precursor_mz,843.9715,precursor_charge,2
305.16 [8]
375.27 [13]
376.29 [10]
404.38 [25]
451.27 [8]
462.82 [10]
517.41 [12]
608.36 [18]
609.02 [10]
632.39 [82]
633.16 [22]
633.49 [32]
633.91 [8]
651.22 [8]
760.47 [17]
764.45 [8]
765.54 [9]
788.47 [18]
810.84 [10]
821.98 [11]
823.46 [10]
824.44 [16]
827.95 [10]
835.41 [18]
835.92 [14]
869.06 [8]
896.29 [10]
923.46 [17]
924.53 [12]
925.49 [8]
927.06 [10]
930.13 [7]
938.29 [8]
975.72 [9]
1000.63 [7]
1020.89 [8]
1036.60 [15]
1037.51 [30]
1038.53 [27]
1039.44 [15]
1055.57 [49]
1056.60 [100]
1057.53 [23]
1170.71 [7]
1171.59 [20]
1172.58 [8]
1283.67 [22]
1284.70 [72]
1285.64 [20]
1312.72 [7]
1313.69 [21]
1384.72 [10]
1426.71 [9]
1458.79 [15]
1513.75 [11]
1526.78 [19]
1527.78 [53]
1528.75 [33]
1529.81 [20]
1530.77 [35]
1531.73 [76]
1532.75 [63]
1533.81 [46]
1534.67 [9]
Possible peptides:
  [+304.2071]-VLDQYIFELSR - almost certain, 99%
Mods: a TMTpro tag on the N-terminus; Share of listed intensity explained: 22%; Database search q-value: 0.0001; Source protein: Vitamin D-binding protein (GC, Q3MHN5); Protein positions: 341-351; Precursor neutral mass: 1685.928 Da
Explained peaks: 375.27 [y3] | 404.38 [b1] | 517.41 [b2] | 632.39 [b3] | 651.22 [y5] | 760.47 [b4] | 764.45 [y6] | 923.46 [b5] | 924.53 [b5 M+1] | 1036.60 [b6] | 1055.57 [y8] | 1170.71 [y9] | 1283.67 [y10] | 1312.72 [b8]

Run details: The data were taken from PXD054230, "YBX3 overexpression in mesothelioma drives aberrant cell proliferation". The biological source of the sample is Homo sapiens. Sample conditions: material: cultured cells; mixed conditions: mesothelioma patient-derived cell lines 7T, 8T, 13T and healthy primary control cells. Cleavage enzyme: trypsin. Fragment spectra were generated by CID and measured on Orbitrap Fusion Lumos. Fragment m/z values are accurate only to about 0.5.